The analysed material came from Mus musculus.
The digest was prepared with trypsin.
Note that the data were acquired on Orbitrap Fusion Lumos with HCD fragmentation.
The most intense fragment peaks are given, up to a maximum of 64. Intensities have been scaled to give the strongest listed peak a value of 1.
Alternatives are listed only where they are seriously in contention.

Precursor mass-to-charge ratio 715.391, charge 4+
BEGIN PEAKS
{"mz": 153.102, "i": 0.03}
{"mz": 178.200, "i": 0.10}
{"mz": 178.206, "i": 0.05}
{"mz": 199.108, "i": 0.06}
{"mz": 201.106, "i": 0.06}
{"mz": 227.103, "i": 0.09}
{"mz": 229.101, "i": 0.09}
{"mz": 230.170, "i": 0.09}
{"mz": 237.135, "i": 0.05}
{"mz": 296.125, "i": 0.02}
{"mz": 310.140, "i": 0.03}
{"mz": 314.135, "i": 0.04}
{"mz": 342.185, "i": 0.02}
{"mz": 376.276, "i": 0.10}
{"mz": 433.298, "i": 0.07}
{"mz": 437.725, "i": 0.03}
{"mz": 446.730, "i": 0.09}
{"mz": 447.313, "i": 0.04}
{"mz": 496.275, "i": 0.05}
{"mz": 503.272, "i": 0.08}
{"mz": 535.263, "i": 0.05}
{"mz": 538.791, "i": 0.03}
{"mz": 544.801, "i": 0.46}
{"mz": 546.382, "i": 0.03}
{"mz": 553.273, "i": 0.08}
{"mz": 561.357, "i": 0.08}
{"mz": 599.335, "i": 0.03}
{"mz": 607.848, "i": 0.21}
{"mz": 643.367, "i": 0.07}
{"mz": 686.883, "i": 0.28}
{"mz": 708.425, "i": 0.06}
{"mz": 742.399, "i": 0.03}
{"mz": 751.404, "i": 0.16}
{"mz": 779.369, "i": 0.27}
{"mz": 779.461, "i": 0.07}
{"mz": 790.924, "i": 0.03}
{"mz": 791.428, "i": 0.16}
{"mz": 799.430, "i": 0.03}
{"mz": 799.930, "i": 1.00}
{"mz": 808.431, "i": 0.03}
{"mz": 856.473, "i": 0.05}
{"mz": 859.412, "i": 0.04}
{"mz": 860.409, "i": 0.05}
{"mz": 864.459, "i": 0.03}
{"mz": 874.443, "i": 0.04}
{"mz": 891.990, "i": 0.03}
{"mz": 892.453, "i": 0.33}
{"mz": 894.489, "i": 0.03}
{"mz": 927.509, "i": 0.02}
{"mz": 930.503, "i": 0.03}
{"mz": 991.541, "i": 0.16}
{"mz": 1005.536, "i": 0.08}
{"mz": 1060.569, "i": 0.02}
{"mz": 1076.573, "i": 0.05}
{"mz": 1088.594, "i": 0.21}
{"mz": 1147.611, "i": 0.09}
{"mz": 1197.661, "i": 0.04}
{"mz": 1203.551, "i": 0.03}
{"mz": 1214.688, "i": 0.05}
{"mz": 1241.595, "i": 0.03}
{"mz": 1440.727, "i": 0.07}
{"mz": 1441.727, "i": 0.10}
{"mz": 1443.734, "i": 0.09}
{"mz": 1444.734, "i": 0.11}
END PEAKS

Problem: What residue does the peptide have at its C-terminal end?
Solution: Residue: lysine (K).

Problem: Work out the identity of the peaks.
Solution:
799.930: y(13)++
892.453: b(8)
686.883: y(11)++
779.369: b(7)
607.848: y(9)++
791.428: y(5)
751.404: y(12)++
376.276: y(1)
1147.611: b(11)
446.730: b(8)++
227.103: int. PE
230.170: whole tag
553.273: b(5)
1005.536: b(9)
503.272: b(9)++
433.298: y(2)
643.367: y(10)++
199.108: int. TP
1076.573: b(10)
856.473: y(14)++
535.263: b(5)-H2O
237.135: b(2)
1214.688: y(9)
314.135: int. PES
874.443: b(8)-H2O
1197.661: y(9)-NH3
599.335: y(9)-NH3++
891.990: y(15)++
864.459: a(8)
437.725: b(8)-H2O++
790.924: y(13)-H2O++
930.503: y(6)-NH3
538.791: b(10)++
742.399: y(12)-H2O++
296.125: int. PES-H2O
927.509: y(16)++

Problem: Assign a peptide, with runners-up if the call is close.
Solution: VHSQTPEILAALPESAPAVRPTC[Carbamidomethyl]GK[TMT6plex], probability 0.99

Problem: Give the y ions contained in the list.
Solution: y1, y2, y5, y9, y10, y11, y12, y13, y14, y15 and y16.

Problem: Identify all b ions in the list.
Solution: b2, b5, b7, b8, b9, b10 and b11.